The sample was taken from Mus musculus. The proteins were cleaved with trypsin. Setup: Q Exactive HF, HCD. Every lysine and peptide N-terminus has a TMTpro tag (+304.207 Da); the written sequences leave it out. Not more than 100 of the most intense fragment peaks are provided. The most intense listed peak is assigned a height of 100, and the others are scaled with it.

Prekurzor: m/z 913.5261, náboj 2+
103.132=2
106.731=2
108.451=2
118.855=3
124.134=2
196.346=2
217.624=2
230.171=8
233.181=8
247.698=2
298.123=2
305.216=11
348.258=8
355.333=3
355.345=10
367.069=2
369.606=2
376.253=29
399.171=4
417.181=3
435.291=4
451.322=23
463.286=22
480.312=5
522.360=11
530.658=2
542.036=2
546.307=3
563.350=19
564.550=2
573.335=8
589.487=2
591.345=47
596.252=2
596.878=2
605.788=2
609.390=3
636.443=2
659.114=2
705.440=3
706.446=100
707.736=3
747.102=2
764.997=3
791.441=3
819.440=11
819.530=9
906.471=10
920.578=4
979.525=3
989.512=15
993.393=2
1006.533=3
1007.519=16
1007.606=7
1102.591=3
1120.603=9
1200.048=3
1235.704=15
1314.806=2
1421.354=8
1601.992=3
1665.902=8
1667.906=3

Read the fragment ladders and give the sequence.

The neutral mass of the precursor (m/z 913.5261, 2+) is 1825.038 Da.

For the y series, read from the C-terminus and start from water plus a proton (19.018):
y1 451.322: +432.304 = K(+304.21)
y2 522.360: +71.038 = A
y3 609.390: +87.030 = S
y4 706.446: +97.056 = P
y5 819.530: +113.084 = L/I
y6 920.578: +101.048 = T
y7 1007.606: +87.028 = S
y9 1235.704: +228.098 = possibly D + L/I, or E + V, or M + P, or N + N (order not shown)
Last y -> MH+ (whole peptide): 590.34 = an unresolved gap

b ladder, read from the N-terminal end, beginning with a proton (1.007):
b1 376.253: +375.246 = A with the terminal +304.21
b2 463.286: +87.033 = S
b3 591.345: +128.059 = Q
b5 819.440: +228.095 = possibly D + L/I, or E + V, or M + P, or N + N (order not shown)
b6 906.471: +87.031 = S
b7 1007.519: +101.048 = T
b8 1120.603: +113.084 = L/I

From these steps alone: ASQ<228.095>STLPSAK. L stands for leucine or isoleucine, which have the same mass.

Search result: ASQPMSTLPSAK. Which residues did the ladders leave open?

228.095: PM, 228.093 by calculation
Peptide mass: 1825.026 Da (calculated).

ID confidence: near certain, 99%
Identified fragments: y1 451.32, y2 522.36, y3 609.39, y4 706.45, y5 819.53, y6 920.58, y7 1007.61, y9 1235.70, b1 376.25, b2 463.29, b3 591.35, b5 819.44, b6 906.47, b7 1007.52, b8 1120.60, b3-H2O 573.34, b7-H2O 989.51, b8-H2O 1102.59, a1 348.26, a2 435.29, a3 563.35, a5 791.44, a7 979.53, int(PMST) 417.18, tag ion 305.22